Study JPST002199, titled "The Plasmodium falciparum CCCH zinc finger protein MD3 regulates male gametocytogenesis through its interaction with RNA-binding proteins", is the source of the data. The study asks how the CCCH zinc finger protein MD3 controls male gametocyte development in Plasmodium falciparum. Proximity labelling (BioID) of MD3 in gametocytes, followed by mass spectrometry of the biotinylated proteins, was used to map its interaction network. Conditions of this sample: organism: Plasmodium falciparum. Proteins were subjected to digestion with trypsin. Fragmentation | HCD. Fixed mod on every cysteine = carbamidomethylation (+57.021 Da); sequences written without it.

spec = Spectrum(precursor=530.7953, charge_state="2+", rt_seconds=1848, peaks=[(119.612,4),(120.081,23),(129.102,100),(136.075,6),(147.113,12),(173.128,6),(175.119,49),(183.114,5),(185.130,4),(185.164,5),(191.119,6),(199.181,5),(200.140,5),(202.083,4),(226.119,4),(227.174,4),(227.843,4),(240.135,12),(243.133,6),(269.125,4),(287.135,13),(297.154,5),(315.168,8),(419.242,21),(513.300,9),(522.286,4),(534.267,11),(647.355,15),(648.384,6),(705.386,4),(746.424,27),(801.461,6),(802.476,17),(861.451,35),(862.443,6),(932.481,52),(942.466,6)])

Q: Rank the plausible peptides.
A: KADVLDLMR [near certain]

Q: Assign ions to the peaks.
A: y1 at 175.119 | b2-NH3 at 183.114 | b2 at 200.140 | b3-H2O at 297.154 | b3 at 315.168 | y3 at 419.242 | prec-NH3^2 at 522.286 | y4 at 534.267 | y5 at 647.355 | y6 at 746.424 | y7 at 861.451 | y8 at 932.481

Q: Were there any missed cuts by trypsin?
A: It contains 1, located after K1.

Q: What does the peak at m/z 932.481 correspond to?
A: The signal at m/z 932.481 corresponds to y8, namely the last 8 residues (ADVLDLMR), charge 1+.

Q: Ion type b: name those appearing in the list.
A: b2 and b3.

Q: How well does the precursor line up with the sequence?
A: Theory gives m/z 530.7946; the error is then +1.3 ppm.